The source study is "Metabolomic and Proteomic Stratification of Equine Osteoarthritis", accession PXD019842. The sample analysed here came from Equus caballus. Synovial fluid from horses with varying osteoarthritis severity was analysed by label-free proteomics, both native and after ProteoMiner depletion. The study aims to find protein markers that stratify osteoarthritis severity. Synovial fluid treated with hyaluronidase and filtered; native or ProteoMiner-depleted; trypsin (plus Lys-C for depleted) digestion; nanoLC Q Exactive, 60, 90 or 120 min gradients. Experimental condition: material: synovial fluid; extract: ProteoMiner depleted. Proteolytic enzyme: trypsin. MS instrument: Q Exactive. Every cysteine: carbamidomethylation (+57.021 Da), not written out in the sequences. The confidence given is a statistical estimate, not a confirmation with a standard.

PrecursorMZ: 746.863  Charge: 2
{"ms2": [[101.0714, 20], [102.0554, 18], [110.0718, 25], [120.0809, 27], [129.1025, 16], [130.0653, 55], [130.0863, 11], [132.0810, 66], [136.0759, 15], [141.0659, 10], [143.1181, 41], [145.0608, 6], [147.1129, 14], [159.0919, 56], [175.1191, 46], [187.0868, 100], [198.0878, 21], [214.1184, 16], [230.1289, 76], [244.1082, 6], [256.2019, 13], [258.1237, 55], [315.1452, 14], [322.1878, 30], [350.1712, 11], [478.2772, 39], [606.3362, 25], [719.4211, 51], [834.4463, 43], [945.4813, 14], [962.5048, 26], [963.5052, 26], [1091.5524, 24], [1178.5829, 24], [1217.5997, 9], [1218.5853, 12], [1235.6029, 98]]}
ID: AWGSEQDLQGVFR - confident, 99%
Monoisotopic mass: 1491.7106 Da
Share of listed intensity explained: 64%
Bonds covered: 10 of 12
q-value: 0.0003
Taxon: Equus caballus
Ion assignments: 101.0714 is Imm-Q | 102.0554 is Imm-E | 120.0809 is Imm-F | 145.0608 is internal GS | 159.0919 is Imm-W | 175.1191 is y1 | 230.1289 is a2 | 244.1082 is internal WG | 258.1237 is b2 | 315.1452 is b3 | 322.1878 is y2 | 478.2772 is y4 | 606.3362 is y5 | 719.4211 is y6 | 834.4463 is y7 | 945.4813 is y8-NH3 | 962.5048 is y8 | 963.5052 is y8 iso1 | 1091.5524 is y9 | 1178.5829 is y10 | 1217.5997 is y11-H2O | 1218.5853 is y11-NH3 | 1235.6029 is y11